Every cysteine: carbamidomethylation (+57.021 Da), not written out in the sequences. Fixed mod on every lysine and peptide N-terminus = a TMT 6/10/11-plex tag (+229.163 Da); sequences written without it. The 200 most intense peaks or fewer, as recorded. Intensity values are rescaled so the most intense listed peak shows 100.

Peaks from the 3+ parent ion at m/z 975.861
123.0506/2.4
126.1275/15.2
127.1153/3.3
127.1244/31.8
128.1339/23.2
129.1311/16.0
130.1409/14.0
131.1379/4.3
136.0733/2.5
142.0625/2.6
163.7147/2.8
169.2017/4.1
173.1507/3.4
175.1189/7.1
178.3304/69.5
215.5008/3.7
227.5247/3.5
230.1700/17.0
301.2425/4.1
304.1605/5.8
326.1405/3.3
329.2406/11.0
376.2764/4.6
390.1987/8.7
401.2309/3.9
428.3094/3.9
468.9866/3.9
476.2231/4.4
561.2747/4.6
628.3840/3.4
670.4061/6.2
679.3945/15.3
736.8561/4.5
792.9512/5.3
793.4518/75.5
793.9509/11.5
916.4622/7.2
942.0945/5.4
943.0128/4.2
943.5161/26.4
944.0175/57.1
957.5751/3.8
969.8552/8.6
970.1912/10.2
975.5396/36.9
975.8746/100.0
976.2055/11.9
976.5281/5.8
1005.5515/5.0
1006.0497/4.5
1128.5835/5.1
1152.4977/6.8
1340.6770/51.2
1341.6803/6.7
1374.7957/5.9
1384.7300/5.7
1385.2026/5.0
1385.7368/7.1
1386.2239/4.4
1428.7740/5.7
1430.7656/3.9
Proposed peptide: VVNQGTGKDLDPNNVIIEQEER
Probability: 0.90
Modified residues: only the fixed ones; Monoisotopic mass: 2924.5609 Da; Share of listed intensity explained: 44%; Source protein: Zinc finger CCHC domain-containing protein 17 (ZCCHC17, Q9NP64); Location: 89-110; Measured neutral mass: 2924.561 Da
Matched peaks: 793.4518 b11++, 1340.6770 y11, 127.1244 reporter ion, 128.1339 reporter ion, 230.1700 cleaved tag, 129.1311 reporter ion, 679.3945 b9++, 126.1275 reporter ion, 130.1409 reporter ion, 793.9509 b11++ isotope, 329.2406 b1, 970.1912 p-H2O+++ isotope, 969.8552 p-H2O+++, 175.1189 y1, 1341.6803 y11 isotope, 670.4061 b4, 304.1605 y2, 1128.5835 y18++, 1005.5515 b15++, 1006.0497 b15++ isotope, 131.1379 reporter ion, 301.2425 a1, 428.3094 b2

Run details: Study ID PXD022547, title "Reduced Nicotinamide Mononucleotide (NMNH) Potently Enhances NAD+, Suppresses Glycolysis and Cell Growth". The biological source of the sample is Homo sapiens. The sample: material: cultured cells. The protease used was trypsin. Instrument = Orbitrap Fusion Lumos; fragmentation = HCD.